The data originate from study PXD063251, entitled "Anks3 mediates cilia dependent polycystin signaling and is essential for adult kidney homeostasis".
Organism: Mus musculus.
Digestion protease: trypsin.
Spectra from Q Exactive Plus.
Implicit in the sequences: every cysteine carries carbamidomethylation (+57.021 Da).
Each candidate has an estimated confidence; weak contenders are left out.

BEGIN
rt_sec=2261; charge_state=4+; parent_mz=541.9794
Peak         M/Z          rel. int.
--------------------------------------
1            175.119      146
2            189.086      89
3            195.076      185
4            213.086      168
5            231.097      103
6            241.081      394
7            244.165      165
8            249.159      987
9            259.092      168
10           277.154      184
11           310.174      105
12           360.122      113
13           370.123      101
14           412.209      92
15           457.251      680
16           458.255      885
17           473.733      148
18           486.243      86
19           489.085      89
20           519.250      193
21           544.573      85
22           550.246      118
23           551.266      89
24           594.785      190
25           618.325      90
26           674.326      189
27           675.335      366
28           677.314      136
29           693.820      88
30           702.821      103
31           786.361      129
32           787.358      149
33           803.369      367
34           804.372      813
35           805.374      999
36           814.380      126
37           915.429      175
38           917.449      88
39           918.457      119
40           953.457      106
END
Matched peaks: [(310.17, "y2 +YK"), (814.38, "y6"), (915.43, "y7 +T"), (551.27, "y9^2 +SV"), (594.79, "y10^2 +S"), (702.82, "y12^2 +DT"), (550.25, "y14^3 +PM(ox)"), (259.09, "b2 +EE"), (693.82, "y12-18^2"), (241.08, "b2-18"), (370.12, "b3-18"), (231.10, "a2")]
Likeliest peptide: EEEEPM(ox)DTSSVTHTEHYK, 99%
Modified residues: oxidation on M6
Elemental formula: C89H133N23O38S
Calculated monoisotopic mass: 2163.8903 Da
Matched intensity: 18%
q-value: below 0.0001
Taxon: Mus musculus
Neutral mass: 2163.888 Da
Order taken from the database: P5-M6, D7-T8, S10-V11, H13-H16, Y17-K18